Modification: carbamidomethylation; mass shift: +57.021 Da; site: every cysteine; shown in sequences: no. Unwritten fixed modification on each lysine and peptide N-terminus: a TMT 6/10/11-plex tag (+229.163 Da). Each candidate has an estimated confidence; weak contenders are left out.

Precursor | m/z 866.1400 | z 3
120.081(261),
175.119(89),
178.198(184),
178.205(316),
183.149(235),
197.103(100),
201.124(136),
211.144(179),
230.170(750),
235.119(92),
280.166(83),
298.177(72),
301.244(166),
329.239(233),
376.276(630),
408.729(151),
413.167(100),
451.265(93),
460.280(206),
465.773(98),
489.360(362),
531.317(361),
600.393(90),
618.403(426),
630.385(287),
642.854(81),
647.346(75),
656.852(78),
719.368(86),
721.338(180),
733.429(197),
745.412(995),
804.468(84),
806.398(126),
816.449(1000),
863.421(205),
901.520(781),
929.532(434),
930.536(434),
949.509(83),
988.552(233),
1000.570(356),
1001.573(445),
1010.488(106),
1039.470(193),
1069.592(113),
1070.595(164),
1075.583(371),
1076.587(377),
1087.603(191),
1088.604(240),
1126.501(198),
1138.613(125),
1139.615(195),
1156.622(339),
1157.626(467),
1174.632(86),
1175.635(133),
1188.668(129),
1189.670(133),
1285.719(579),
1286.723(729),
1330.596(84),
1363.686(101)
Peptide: VMAVDALASSHPLSSPADEIK [0.99]
Molecular formula: C108[13C]8H192N26[15N]2O36S; Precursor error: -0.1 ppm; Share of listed intensity explained: 80%; Observed mass: 2595.398 Da; Order not fixed by the main ion series: none
Ion assignments: 376.28 y_1, 489.36 y_2, 618.40 y_3, 733.43 y_4, 804.47 y_5, 901.52 y_6, 451.27 y_6^2+, 988.55 y_7, 1075.58 y_8, 1188.67 y_9, 1285.72 y_10, 329.24 b_1, 460.28 b_2, 531.32 b_3, 630.39 b_4, 745.41 b_5, 816.45 b_6, 929.53 b_7, 1000.57 b_8, 1087.60 b_9, 1174.63 b_10, 600.39 y_3-H2O, 1069.59 b_9-H2O, 1156.62 b_10-H2O, 647.35 b_11-H2O^2+, 301.24 a_1, 183.15 internal PL-CO, 201.12 internal LS, 211.14 internal PL, 235.12 internal HP, 280.17 internal PLS-H2O, 298.18 internal PLS, 413.17 internal PADE, 230.17 cleaved tag, 930.54 b_7 M+1, 1001.57 b_8 M+1, 1076.59 y_8 M+1, 1088.60 b_9 M+1, 1157.63 b_10-H2O M+1, 1189.67 y_9 M+1, 1286.72 y_10 M+1

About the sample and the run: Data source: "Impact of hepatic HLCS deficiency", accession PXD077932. The sample was obtained from Mus musculus. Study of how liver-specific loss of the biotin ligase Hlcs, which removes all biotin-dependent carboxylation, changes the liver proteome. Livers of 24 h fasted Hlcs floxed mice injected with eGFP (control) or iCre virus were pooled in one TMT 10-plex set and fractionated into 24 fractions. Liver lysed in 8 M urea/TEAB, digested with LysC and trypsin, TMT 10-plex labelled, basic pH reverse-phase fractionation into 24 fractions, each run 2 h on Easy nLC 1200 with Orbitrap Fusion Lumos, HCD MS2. Sample conditions: run type: fraction series; material: liver; genotype: Hlcs floxed; time: 24 h fasted; tmt mix: eGFP-injected control and iCre-injected Hlcs liver knockout; fraction: 6. Digest: trypsin. Peptides were fragmented with HCD and the spectra were recorded on Orbitrap Fusion Lumos.